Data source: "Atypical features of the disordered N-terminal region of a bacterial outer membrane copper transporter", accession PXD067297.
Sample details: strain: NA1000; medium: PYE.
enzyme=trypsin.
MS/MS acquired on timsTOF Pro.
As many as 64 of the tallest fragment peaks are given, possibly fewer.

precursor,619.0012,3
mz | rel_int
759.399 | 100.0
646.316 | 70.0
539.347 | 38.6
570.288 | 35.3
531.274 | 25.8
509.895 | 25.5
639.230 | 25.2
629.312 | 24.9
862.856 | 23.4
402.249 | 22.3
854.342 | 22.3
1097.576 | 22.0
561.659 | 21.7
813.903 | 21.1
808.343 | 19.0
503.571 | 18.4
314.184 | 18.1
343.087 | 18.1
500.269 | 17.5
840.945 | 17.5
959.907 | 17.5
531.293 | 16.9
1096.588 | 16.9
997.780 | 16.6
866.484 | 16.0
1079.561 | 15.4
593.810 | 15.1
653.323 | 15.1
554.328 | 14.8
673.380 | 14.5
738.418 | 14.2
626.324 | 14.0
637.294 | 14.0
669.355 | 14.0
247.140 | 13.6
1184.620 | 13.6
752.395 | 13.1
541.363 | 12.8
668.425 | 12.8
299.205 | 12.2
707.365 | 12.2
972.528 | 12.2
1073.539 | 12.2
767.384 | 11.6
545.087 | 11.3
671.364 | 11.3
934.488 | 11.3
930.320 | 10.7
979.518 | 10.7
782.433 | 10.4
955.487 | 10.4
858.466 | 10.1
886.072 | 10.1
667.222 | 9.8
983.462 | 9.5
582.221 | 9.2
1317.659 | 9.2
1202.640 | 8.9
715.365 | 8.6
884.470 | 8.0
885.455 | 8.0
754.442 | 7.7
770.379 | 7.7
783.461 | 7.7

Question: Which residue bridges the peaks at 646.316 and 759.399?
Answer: Between the peaks lies a gap of 113.083, matching leucine or isoleucine (L/I), for which the residue mass is 113.084.

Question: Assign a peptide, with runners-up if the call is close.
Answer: IVGGVLDQTNVLDEAGVR, 0.99

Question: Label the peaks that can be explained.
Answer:
| m/z | ion |
|---|---|
| 314.184 | y3-NH3 |
| 402.249 | y4 |
| 531.293 | y5 |
| 539.347 | b6 |
| 646.316 | y6 |
| 715.365 | y13²⁺ |
| 754.442 | a8 |
| 759.399 | y7 |
| 782.433 | b8 |
| 858.466 | y8 |
| 955.487 | y9-NH3 |
| 972.528 | y9 |
| 979.518 | b10-H2O |
| 1073.539 | y10 |
| 1079.561 | b11-NH3 |
| 1096.588 | b11 |

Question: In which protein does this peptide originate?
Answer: Large ribosomal subunit protein uL10 (rplJ, B8GZW1), residues 105 to 122.

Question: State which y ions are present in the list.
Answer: y4, y5, y6, y7, y8, y9, y10 and y13.

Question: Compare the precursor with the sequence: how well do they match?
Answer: The computed m/z is 619.0022; the error is therefore -1.6 ppm.